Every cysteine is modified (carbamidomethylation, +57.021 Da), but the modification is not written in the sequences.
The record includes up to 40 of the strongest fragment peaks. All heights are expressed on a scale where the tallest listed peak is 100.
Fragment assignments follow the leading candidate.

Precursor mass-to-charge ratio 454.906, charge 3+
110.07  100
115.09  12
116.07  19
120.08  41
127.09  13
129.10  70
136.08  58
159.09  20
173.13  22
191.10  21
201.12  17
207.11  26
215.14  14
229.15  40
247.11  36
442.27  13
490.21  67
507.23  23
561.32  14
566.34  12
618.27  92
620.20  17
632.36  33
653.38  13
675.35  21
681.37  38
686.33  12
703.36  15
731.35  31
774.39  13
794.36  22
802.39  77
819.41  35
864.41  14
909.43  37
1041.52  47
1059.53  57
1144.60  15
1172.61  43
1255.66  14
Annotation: 618.27 b5; 802.39 b7; 490.21 b4; 1059.53 b9; 1041.52 b9-H2O; 1172.61 b10; 632.36 y6; 731.35 b6; 191.10 y2; 703.36 a6; 1255.66 b11-H2O; 561.32 y5; 442.27 internal LAKE; 774.39 a7
Possible identities:
- SRMDQLAKELTA, probability 0.99
Mods: none; Matched intensity: 42%; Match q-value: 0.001; From protein: Chromogranin-A (Chga, P26339); Position in protein: 359-370; Residues whose order the peaks leave open: S1-D4, K8-E9, T11-A12

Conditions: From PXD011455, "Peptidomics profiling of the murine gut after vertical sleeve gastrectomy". organism=Mus musculus. No protease step here; the peptides were measured undigested. MS instrument: Q Exactive.